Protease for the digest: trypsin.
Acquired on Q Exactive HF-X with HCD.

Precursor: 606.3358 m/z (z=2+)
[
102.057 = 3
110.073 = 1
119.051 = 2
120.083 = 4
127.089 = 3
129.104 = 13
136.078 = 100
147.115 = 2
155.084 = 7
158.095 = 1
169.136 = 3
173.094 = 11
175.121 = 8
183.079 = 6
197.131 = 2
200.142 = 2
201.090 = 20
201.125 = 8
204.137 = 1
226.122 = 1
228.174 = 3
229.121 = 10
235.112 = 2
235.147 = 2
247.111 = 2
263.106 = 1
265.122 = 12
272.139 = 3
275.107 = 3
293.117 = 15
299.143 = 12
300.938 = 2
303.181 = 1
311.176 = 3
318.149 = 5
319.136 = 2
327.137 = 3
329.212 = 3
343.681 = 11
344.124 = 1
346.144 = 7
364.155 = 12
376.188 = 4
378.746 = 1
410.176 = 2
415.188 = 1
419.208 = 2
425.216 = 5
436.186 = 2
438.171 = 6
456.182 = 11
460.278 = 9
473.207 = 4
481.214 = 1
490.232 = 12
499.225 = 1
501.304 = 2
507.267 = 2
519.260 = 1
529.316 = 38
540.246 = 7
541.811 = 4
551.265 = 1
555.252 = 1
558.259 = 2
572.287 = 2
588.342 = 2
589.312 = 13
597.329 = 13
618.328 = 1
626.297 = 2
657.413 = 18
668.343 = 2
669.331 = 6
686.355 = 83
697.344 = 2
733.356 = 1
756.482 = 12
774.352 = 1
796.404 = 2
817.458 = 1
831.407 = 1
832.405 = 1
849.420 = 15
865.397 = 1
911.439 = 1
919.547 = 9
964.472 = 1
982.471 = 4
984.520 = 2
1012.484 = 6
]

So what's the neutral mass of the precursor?
A neutral mass of 1210.657 Da follows from (m/z − 1.00728) × 2.

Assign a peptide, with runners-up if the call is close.
EYYVKPSVAR, 99%

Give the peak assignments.
102.057 (a1), 136.078 (imm(Y)), 158.095 (y1-NH3), 175.121 (y1), 228.174 (VK internal), 265.122 (a2), 275.107 (b2-H2O), 293.117 (b2), 299.143 (YY-CO internal), 327.137 (YY internal), 329.212 (y6++), 378.746 (y7++), 425.216 (b7-H2O++), 438.171 (b3-H2O), 456.182 (b3), 460.278 (y8++), 529.316 (y5), 541.811 (y9++), 555.252 (b4), 597.329 (p-H2O++), 657.413 (y6), 756.482 (y7), 849.420 (b7-H2O), 919.547 (y8)
Likely also present: EAYYPVNNDK, 2+, precursor 606.79. Ions: 147.115 (y1), 201.090 (b2), 364.155 (b3), 376.188 (y3), 490.232 (y4), 686.355 (y6), 1012.484 (y8)